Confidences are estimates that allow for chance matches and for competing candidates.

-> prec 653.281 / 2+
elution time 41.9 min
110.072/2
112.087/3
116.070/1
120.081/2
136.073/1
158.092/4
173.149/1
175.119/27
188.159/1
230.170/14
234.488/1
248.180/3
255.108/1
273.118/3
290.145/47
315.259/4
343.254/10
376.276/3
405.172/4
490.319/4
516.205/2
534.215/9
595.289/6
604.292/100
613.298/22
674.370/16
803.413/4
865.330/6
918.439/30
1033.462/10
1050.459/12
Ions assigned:
m/z 112.09: Imm-R-NH3
m/z 120.08: Imm-F
m/z 158.09: y1-NH3
m/z 175.12: y1
m/z 230.17: whole tag
m/z 273.12: y2-NH3
m/z 290.15: y2
m/z 315.26: a1
m/z 343.25: b1
m/z 405.17: y3
m/z 490.32: b2
m/z 516.21: y4-H2O
m/z 534.22: y4
m/z 604.29: parent-H3PO4 2+
m/z 674.37: b4-H3PO4
m/z 803.41: b5-H3PO4
m/z 865.33: y7-H3PO4
m/z 918.44: b6-H3PO4
m/z 1033.46: b7-H3PO4
Candidates:
1. (tmt)-LFS(ph)DEDDR, 99%
Mods: a TMT 6/10/11-plex tag on the N-terminus and phosphorylation on S3
Molecular formula: C49[13C]4H82N12[15N]O23P
Monoisotopic mass: 1304.5489 Da
Cleavages seen: 6 of 7
From protein: Protein lin-9 homolog (LIN9, Q5TKA1)
Residues: 63-70
Observed mass: 1304.547 Da

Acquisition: Sample: Homo sapiens. Sample details: strain: NCI-H1155; material: cells; health: lung cancer cell line; dose: 1 µM; time: 3 h; extract: IMAC phosphopeptide enrichment; tmt channels: DMSO vehicle, foretinib, cabozantinib (duplicates each). Digest: trypsin. Mass spectrometer: Q Exactive.